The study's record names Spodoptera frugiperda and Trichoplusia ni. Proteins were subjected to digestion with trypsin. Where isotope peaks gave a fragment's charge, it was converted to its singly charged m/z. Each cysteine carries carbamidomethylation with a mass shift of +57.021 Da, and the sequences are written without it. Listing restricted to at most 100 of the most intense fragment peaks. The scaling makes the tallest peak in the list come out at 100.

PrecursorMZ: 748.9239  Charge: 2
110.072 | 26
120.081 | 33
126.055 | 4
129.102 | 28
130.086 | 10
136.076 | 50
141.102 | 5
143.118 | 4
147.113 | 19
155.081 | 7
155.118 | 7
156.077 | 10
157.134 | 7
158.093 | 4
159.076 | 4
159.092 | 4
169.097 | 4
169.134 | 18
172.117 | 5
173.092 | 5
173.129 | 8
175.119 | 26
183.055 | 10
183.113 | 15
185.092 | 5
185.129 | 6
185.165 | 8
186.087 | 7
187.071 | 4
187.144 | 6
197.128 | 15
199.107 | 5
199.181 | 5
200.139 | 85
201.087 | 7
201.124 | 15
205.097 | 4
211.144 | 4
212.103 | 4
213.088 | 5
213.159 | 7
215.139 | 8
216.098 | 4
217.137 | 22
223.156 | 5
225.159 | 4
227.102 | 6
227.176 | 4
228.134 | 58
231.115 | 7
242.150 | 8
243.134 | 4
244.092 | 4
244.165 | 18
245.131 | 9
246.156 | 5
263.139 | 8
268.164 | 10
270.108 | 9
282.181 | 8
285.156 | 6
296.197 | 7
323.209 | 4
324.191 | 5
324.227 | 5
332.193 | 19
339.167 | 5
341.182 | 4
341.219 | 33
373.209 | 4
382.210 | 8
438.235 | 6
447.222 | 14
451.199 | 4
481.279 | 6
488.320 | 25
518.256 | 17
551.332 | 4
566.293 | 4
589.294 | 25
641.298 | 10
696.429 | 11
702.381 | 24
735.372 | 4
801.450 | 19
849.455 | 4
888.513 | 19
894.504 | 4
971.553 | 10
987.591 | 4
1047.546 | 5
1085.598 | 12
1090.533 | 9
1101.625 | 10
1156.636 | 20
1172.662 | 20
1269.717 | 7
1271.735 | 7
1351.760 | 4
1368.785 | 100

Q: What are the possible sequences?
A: NLIANGLVLAADGQK
Match confidence: confident, 99%

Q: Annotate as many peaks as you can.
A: y1-H2O+ (129.102), y1-NH3+ (130.086), y1+ (147.113), a2+ (200.139), b2+ (228.134), internal ADG (244.092), internal NGL (285.156), b3-H2O+ (323.209), b3-NH3+ (324.191), y3+ (332.193), b3+ (341.219), y4+ (447.222), y5+ (518.256), b6-NH3+ (566.293), y6+ (589.294), y7+ (702.381), y8+ (801.450), y10+ (971.553), y11+ (1085.598), y12+ (1156.636), y13+ (1269.717)

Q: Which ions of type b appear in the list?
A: b2 and b3.

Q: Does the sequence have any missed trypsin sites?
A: Zero.

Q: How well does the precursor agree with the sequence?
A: Calculation gives m/z 748.9252, hence an error of -1.7 ppm.

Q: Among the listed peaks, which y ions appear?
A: y1, y3, y4, y5, y6, y7, y8, y10, y11, y12 and y13.